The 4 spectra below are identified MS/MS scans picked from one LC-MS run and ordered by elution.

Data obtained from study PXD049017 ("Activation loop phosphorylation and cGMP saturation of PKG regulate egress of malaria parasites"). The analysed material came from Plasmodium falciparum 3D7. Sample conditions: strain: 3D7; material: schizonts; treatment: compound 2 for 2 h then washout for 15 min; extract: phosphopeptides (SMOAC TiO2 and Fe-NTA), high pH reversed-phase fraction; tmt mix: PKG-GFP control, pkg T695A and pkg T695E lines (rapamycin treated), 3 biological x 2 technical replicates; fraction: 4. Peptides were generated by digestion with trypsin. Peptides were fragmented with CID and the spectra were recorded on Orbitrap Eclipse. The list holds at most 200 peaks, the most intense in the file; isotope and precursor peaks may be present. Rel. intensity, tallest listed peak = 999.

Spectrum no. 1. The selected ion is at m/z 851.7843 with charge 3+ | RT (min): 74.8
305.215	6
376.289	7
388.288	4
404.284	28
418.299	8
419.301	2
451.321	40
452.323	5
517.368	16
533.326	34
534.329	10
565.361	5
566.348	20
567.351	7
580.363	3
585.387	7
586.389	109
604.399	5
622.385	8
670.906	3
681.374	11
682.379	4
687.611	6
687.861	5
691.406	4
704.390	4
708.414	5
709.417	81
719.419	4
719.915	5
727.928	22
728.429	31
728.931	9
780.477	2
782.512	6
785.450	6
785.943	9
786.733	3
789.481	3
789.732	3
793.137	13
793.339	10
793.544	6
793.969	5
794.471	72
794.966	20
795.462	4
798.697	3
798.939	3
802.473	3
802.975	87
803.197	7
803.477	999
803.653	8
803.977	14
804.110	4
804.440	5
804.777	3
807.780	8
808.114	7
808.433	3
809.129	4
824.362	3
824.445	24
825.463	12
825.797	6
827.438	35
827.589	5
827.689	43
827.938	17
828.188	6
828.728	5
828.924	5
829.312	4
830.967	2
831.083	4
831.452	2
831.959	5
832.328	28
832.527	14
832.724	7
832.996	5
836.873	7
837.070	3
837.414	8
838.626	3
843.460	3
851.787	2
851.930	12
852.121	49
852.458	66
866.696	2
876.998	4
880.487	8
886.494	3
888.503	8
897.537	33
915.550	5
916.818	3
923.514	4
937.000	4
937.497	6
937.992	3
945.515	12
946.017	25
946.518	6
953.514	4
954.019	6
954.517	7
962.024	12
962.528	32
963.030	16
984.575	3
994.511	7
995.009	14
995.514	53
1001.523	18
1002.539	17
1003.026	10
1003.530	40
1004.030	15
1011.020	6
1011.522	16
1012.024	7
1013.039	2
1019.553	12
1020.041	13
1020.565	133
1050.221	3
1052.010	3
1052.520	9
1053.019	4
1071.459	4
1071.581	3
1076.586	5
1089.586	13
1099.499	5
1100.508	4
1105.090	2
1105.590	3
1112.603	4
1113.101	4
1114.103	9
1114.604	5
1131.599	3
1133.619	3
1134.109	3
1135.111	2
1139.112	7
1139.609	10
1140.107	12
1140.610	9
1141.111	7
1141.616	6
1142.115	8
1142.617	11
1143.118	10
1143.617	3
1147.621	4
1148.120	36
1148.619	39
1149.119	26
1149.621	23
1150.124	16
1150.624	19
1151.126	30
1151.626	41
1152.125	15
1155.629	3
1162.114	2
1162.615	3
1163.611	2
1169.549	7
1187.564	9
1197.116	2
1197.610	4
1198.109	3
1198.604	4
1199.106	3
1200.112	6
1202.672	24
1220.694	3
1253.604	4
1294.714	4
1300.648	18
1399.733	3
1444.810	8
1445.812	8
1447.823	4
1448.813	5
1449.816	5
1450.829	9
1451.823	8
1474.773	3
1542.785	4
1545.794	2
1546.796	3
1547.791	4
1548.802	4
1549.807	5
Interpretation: [+304.2071]-IDGNIS[+79.9663]DNNK[+304.2071]IDDK[+304.2071]
P(correct): 90%
Alternative assignments: -
Intensity explained: 10%; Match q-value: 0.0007; Protein: Histone-lysine N-methyltransferase, H3 lysine-4 specific (PF3D7_1221000, Q8I5K3); Position in protein: 492-505; Stretches of unproven order: G3-N4, I5-D7, N9-I11
Fragment ions:
- y1, 451.321
- y2, 566.348
- y3, 681.374
- y6²⁺, 670.906
- y7²⁺, 727.928
- y12²⁺, 1011.020
- b1, 418.299
- b2, 533.326
- b4, 704.390
- b7, 1099.499
- b12²⁺, 994.511
- b13²⁺, 1052.010
- y7-NH3²⁺, 719.419
- y12-H3PO4²⁺, 962.024
- b6-H3PO4, 886.494
- b7-H3PO4, 1001.523
- b10-H3PO4²⁺, 831.452
- b12-H3PO4²⁺, 945.515
- b13-H3PO4²⁺, 1003.026
- precursor³⁺, 851.787
- whole tag, 305.215
- b1 M+1, 419.301
- y1 M+1, 452.323
- b2 M+1, 534.329
- y2 M+1, 567.351
- y3 M+1, 682.379
- y7-NH3²⁺ M+1, 719.915
- y7²⁺ M+1, 728.429
- y7²⁺ M+2, 728.931
- b12-H3PO4²⁺ M+1, 946.017
- b12-H3PO4²⁺ M+2, 946.518
- b12²⁺ M+1, 995.009
- b7 M+1, 1100.508

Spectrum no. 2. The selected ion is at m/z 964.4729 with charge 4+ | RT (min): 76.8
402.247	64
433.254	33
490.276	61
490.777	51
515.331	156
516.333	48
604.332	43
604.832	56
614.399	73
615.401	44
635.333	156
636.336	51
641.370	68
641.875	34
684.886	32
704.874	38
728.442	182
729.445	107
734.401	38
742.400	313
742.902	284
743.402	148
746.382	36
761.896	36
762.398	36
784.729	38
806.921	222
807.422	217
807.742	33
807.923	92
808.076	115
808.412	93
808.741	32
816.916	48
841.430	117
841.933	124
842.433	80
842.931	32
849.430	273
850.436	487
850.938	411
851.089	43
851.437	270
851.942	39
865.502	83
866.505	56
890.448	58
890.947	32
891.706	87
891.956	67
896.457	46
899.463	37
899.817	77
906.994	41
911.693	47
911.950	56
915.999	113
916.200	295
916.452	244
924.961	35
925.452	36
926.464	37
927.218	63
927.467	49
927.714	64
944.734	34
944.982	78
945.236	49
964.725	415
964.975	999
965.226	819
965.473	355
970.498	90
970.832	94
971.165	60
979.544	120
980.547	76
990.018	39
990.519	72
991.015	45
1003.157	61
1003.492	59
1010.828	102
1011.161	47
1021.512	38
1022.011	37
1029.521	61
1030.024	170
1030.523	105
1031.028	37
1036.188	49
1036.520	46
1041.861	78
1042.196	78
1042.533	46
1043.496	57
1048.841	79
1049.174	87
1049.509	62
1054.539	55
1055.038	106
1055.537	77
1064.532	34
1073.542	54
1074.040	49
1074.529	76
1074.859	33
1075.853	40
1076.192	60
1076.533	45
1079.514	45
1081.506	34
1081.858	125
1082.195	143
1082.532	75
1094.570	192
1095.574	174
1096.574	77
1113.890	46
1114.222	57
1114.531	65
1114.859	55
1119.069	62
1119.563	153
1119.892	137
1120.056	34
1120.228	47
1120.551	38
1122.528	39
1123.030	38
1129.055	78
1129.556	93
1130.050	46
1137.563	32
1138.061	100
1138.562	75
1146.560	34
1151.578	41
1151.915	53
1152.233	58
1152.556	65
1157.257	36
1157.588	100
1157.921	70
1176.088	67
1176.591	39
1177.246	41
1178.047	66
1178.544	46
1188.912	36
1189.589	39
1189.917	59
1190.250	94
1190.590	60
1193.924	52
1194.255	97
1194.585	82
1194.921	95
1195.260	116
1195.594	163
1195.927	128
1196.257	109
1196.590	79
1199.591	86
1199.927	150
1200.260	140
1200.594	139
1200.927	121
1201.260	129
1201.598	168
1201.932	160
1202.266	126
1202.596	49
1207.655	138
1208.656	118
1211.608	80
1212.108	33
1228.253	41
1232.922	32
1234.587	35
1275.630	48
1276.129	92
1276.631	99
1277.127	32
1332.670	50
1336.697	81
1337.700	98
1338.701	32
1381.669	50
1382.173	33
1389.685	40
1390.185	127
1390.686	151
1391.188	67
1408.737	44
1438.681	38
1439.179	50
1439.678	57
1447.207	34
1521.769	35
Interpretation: [+304.2071]-NTDVDK[+304.2071]SDESPLS[+79.9663]EQNAEIDNHNVLINR
P(correct): 90%
Alternative assignments: [+304.2071]-NTDVDK[+304.2071]SDES[+79.9663]PLSEQNAEIDNHNVLINR 5%
Intensity explained: 40%; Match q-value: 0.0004; Protein: Uncharacterized protein (PF3D7_0606000, C6KSQ8); Position in protein: 464-491; Stretches of unproven order: N1-D3, P11-Q15, N16-A17, N27-R28
Fragment ions (first sequence):
- y3, 402.247
- y4, 515.331
- y5, 614.399
- y6, 728.442
- y7, 865.502
- y7²⁺, 433.254
- y8, 979.544
- y8²⁺, 490.276
- y9, 1094.570
- y10, 1207.655
- y10²⁺, 604.332
- y11, 1336.697
- y13, 1521.769
- b3, 635.333
- b4, 734.401
- b5, 849.430
- b6²⁺, 641.370
- b7²⁺, 684.886
- b8²⁺, 742.400
- b9²⁺, 806.921
- b10²⁺, 850.436
- b20²⁺, 1438.681
- b26³⁺, 1189.589
- y14-NH3²⁺, 816.916
- y18-H3PO4²⁺, 1029.521
- y20-H3PO4²⁺, 1137.563
- y20-NH3²⁺, 1178.047
- b10-H2O²⁺, 841.430
- b11-NH3²⁺, 890.448
- b13-H3PO4²⁺, 990.018
- b14-H3PO4²⁺, 1054.539
- b18-H3PO4²⁺, 1275.630
- b20-H3PO4²⁺, 1389.685
- y8²⁺ M+1, 490.777
- y4 M+1, 516.333
- y10²⁺ M+1, 604.832
- y5 M+1, 615.401
- b3 M+1, 636.336
- b6²⁺ M+1, 641.875
- y6 M+1, 729.445
- b8²⁺ M+1, 742.902
- b8²⁺ M+2, 743.402
- b9²⁺ M+1, 807.422
- b9²⁺ M+2, 807.923
- b10-H2O²⁺ M+1, 841.933
- b10-H2O²⁺ M+2, 842.433
- b10-H2O²⁺ M+3, 842.931
- b10²⁺ M+1, 850.938
- b10²⁺ M+2, 851.437
- b10²⁺ M+3, 851.942
- y7 M+1, 866.505
- b11-NH3²⁺ M+1, 890.947
- y8 M+1, 980.547
- b13-H3PO4²⁺ M+1, 990.519
- b13-H3PO4²⁺ M+2, 991.015
- b14-H3PO4²⁺ M+1, 1055.038
- b14-H3PO4²⁺ M+2, 1055.537
- y9 M+1, 1095.574
- y9 M+2, 1096.574
- y20-NH3²⁺ M+1, 1178.544
- b26³⁺ M+1, 1189.917
- b26³⁺ M+2, 1190.250
- b26³⁺ M+3, 1190.590
- y10 M+1, 1208.656
- b18-H3PO4²⁺ M+1, 1276.129
- b18-H3PO4²⁺ M+2, 1276.631
- b18-H3PO4²⁺ M+3, 1277.127
- y11 M+1, 1337.700
- y11 M+2, 1338.701
- b20-H3PO4²⁺ M+1, 1390.185
- b20-H3PO4²⁺ M+2, 1390.686
- b20-H3PO4²⁺ M+3, 1391.188
- b20²⁺ M+1, 1439.179
- b20²⁺ M+2, 1439.678

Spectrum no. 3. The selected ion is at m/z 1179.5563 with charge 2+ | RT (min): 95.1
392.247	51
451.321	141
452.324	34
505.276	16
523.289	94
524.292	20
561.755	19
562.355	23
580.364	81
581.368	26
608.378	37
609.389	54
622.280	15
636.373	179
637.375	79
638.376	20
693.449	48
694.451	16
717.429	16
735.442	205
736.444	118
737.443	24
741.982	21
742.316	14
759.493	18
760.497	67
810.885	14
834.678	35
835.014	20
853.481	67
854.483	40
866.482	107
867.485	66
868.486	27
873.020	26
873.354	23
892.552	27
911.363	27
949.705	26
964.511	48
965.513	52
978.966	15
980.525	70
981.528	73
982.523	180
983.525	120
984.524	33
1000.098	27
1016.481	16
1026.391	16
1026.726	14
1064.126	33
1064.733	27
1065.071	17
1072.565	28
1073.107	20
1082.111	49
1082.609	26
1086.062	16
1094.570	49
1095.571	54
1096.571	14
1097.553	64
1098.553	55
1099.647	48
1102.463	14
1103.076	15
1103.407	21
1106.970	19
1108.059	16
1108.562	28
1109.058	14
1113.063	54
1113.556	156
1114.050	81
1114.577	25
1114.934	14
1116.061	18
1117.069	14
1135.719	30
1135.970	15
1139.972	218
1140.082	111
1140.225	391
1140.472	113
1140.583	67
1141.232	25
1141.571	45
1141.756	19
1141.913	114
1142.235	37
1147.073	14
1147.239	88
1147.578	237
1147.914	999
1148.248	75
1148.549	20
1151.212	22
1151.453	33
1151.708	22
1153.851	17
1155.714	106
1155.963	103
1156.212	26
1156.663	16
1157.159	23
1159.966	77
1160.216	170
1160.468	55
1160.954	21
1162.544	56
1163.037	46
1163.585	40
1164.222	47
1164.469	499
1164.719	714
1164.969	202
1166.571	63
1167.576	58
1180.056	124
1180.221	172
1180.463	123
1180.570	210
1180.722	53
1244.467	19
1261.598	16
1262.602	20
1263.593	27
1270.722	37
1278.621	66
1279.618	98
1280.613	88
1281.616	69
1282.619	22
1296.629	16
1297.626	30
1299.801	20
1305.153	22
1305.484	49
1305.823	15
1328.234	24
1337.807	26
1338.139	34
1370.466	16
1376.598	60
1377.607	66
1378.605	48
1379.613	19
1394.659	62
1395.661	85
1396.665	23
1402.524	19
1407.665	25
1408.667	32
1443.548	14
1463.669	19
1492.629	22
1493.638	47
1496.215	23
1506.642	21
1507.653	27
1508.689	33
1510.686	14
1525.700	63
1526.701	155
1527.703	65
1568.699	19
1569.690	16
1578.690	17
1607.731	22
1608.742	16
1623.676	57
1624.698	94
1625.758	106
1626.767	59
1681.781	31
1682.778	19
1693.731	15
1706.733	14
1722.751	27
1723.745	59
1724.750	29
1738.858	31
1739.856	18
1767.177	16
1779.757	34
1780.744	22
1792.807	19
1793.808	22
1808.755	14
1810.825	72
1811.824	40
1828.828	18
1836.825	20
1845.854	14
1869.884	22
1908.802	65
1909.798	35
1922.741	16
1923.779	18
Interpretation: [+304.2071]-SMIVMNNS[+79.9663]DEC[+57.0215]IEK[+304.2071]
P(correct): 99%
Alternative assignments: -
Intensity explained: 28%; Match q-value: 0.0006; Protein: Protein DOP1 homolog PFC0245c (PFC0245c, O97239); Position in protein: 2811-2824; Stretches of unproven order: none
Fragment ions:
- y1, 451.321
- y2, 580.364
- y3, 693.449
- y4, 853.481
- y5, 982.523
- y6, 1097.553
- y9, 1492.629
- y10, 1623.676
- y11, 1722.751
- b1, 392.247
- b2, 523.289
- b3, 636.373
- b4, 735.442
- b5, 866.482
- b6, 980.525
- b7, 1094.570
- b9, 1376.598
- y2-H2O, 562.355
- y5-H2O, 964.511
- y7-H3PO4, 1166.571
- y9-H3PO4, 1394.659
- y10-H3PO4, 1525.700
- b2-H2O, 505.276
- b4-H2O, 717.429
- b8-H3PO4, 1163.585
- b9-H3PO4, 1278.621
- b10-H3PO4, 1407.665
- a3, 608.378
- y1 M+1, 452.324
- b2 M+1, 524.292
- y2 M+1, 581.368
- b3 M+1, 637.375
- b3 M+2, 638.376
- y3 M+1, 694.451
- b4 M+1, 736.444
- b4 M+2, 737.443
- y4 M+1, 854.483
- b5 M+1, 867.485
- b5 M+2, 868.486
- y5-H2O M+1, 965.513
- b6 M+1, 981.528
- y5 M+1, 983.525
- y5 M+2, 984.524
- b7 M+1, 1095.571
- b7 M+2, 1096.571
- y6 M+1, 1098.553
- y7-H3PO4 M+1, 1167.576
- b9-H3PO4 M+1, 1279.618
- b9-H3PO4 M+2, 1280.613
- b9-H3PO4 M+3, 1281.616
- b9 M+1, 1377.607
- b9 M+2, 1378.605
- b9 M+3, 1379.613
- y9-H3PO4 M+1, 1395.661
- y9-H3PO4 M+2, 1396.665
- b10-H3PO4 M+1, 1408.667

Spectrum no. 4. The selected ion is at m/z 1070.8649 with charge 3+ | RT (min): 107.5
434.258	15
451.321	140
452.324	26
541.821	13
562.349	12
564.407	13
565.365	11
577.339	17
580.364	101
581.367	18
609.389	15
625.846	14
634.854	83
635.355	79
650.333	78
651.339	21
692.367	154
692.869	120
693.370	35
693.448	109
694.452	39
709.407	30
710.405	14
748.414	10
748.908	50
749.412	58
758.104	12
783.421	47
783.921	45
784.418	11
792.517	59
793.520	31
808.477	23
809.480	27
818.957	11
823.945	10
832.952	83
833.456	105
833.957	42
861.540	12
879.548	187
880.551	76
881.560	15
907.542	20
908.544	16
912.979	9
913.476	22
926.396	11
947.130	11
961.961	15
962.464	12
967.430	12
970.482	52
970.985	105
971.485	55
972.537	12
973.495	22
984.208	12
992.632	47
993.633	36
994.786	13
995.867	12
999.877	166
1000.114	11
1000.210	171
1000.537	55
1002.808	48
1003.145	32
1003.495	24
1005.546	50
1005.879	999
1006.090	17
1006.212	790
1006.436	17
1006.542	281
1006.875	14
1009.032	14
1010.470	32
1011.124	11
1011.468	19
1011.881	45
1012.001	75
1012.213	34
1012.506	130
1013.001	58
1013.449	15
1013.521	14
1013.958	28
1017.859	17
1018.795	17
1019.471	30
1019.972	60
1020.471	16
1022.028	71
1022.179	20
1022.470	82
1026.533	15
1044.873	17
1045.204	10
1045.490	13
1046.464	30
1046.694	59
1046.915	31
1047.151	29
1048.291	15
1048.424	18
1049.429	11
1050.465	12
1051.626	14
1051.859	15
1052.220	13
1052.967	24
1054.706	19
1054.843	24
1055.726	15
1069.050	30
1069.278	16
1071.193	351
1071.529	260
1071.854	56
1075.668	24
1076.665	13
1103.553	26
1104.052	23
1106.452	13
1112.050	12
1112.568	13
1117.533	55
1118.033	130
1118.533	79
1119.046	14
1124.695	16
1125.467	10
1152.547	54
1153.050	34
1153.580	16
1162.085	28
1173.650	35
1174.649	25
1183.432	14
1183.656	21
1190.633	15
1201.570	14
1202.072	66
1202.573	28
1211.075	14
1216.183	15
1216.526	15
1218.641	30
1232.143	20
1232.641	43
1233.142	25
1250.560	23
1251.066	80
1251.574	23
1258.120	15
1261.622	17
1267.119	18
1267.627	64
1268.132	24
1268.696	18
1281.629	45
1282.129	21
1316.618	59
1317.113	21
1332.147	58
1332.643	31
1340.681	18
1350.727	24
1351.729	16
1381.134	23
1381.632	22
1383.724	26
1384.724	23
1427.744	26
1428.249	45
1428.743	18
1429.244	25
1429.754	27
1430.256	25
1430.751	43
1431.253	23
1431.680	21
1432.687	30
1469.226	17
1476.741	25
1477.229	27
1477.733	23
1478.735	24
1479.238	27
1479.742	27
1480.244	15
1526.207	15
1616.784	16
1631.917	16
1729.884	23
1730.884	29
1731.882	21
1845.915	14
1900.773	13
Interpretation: [+304.2071]-ETDK[+304.2071]ADDIS[+79.9663]VC[+57.0215]DT[+79.9663]ISVIEK[+304.2071]
P(correct): 99%
Alternative assignments: -
Intensity explained: 34%; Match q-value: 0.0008; Protein: Polyadenylate-binding protein-interacting protein 1, putative (PF3D7_1107300, Q8IIS9); Position in protein: 2019-2037; Stretches of unproven order: T2-D3, S9-C11
Fragment ions:
- y1, 451.321
- y2, 580.364
- y3, 693.448
- y4, 792.517
- y5, 879.548
- y6, 992.632
- y7, 1173.650
- b1, 434.258
- b3, 650.333
- b4²⁺, 541.821
- b5²⁺, 577.339
- b6, 1268.696
- b6²⁺, 634.854
- b7, 1383.724
- b7²⁺, 692.367
- b8²⁺, 748.908
- b11²⁺, 961.961
- b12²⁺, 1019.471
- y2-H2O, 562.349
- y5-H2O, 861.540
- y7-H3PO4, 1075.668
- y9-H3PO4, 1350.727
- y9-NH3, 1431.680
- y11-H3PO4, 1616.784
- y12-H3PO4, 1729.884
- y16-H3PO4²⁺, 1232.143
- b6-H2O²⁺, 625.846
- b9-H3PO4²⁺, 783.421
- b10-H3PO4²⁺, 832.952
- b12-H3PO4²⁺, 970.482
- b12-H2O²⁺, 1010.470
- b14-H3PO4²⁺, 1117.533
- b16-H2O²⁺, 1250.560
- b16-NH3²⁺, 1251.066
- b17-H3PO4²⁺, 1267.119
- y1 M+1, 452.324
- y2 M+1, 581.367
- b6²⁺ M+1, 635.355
- b3 M+1, 651.339
- b7²⁺ M+1, 692.869
- b7²⁺ M+2, 693.370
- y3 M+1, 694.452
- b8²⁺ M+1, 749.412
- b9-H3PO4²⁺ M+1, 783.921
- b9-H3PO4²⁺ M+2, 784.418
- y4 M+1, 793.520
- b10-H3PO4²⁺ M+1, 833.456
- b10-H3PO4²⁺ M+2, 833.957
- y5 M+1, 880.551
- y5 M+2, 881.560
- b11²⁺ M+1, 962.464
- b12-H3PO4²⁺ M+1, 970.985
- b12-H3PO4²⁺ M+2, 971.485
- y6 M+1, 993.633
- b12²⁺ M+1, 1019.972
- b12²⁺ M+2, 1020.471
- y7-H3PO4 M+1, 1076.665
- b14-H3PO4²⁺ M+1, 1118.033
- b14-H3PO4²⁺ M+2, 1118.533
- y7 M+1, 1174.649
- y16-H3PO4²⁺ M+1, 1232.641
- y16-H3PO4²⁺ M+2, 1233.142
- b16-NH3²⁺ M+1, 1251.574
- y9-H3PO4 M+1, 1351.729
- b7 M+1, 1384.724
- y9-NH3 M+1, 1432.687
- y12-H3PO4 M+1, 1730.884
- y12-H3PO4 M+2, 1731.882